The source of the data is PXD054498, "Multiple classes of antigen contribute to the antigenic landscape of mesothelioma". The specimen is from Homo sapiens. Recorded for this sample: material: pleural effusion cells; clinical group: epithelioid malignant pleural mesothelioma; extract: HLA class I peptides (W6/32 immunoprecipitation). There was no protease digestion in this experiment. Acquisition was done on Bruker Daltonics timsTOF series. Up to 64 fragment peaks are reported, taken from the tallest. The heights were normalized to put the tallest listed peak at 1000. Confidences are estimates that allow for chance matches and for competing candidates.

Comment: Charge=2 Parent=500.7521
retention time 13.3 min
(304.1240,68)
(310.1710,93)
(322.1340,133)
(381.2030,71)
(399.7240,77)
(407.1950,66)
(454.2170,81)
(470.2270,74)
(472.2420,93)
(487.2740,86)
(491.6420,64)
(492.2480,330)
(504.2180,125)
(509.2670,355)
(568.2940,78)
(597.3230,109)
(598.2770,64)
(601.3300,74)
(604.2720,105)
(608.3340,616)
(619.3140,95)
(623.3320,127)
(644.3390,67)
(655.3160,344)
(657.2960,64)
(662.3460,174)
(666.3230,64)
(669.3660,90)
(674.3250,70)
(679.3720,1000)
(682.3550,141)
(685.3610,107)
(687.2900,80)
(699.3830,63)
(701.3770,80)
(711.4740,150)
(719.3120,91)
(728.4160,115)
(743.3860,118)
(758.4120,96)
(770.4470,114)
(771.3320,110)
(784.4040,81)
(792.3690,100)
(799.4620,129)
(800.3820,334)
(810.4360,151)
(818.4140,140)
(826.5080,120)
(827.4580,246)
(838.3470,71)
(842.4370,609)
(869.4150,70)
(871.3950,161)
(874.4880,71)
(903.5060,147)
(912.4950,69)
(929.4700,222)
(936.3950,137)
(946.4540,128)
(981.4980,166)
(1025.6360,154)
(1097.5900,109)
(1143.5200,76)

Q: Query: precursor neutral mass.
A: Taking the proton mass 1.00728 off the m/z and then multiplying by 2 gives 999.490 Da.

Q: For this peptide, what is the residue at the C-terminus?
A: Tyrosine [Y].

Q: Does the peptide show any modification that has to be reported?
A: No, there is none to report.

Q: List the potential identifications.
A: {"ASYAVQAKY": "99%"}

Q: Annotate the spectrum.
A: 310.1710 y2; 381.2030 y3; 509.2670 y4; 608.3340 y5; 679.3720 y6; 842.4370 y7; 929.4700 y8; 322.1340 b3; 492.2480 b5; 662.3460 y6-NH3; 304.1240 b3-H2O; 674.3250 b7-NH3

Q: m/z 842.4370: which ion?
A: The peak at m/z 842.4370 is assigned to y7, which represents the last 7 residues (YAVQAKY), charge 1+.

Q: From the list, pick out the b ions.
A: b3 and b5.

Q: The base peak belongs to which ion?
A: Peak m/z 679.3720 -> y6: the last 6 residues (AVQAKY), charge 1+.